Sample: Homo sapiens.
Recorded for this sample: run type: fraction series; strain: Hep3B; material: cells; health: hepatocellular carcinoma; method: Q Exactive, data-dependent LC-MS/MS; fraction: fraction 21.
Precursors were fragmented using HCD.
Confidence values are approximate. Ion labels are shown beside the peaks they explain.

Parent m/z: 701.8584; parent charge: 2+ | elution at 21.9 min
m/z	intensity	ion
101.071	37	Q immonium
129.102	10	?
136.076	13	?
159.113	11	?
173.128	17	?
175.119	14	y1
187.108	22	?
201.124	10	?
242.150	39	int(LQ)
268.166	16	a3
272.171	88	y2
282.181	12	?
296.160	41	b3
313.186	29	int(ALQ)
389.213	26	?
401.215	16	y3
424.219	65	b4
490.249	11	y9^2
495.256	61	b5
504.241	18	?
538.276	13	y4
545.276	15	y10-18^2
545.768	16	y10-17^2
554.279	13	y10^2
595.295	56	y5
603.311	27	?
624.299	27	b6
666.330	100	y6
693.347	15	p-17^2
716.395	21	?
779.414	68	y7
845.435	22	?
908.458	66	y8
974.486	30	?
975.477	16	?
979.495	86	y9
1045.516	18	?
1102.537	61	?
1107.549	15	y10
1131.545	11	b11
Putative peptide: [Gln->pyro-Glu]-QALQAEIAGHEPR
Conf.: secure, 99%
Modifications: cyclisation to pyroglutamate on the N-terminus | Elemental formula: C60H95N19O20 | Monoisotopic mass: 1401.7001 Da | Explained intensity: 73% | Bonds covered: 10 of 12 | From protein: Spectrin alpha chain, non-erythrocytic 1 (SPTAN1, Q13813) | Residues: 827-839 | Protein's organism: Homo sapiens | Measured neutral mass: 1401.702 Da | Stretches of unproven order: Q1-L3
Probable second peptide in the scan: VSIGAEEIVDGNAK [z=2] - 187.108: b2, 389.213: y4, 504.241: y5, 603.311: y6, 716.395: y7, 845.435: y8, 1045.516: y10, 1102.537: y11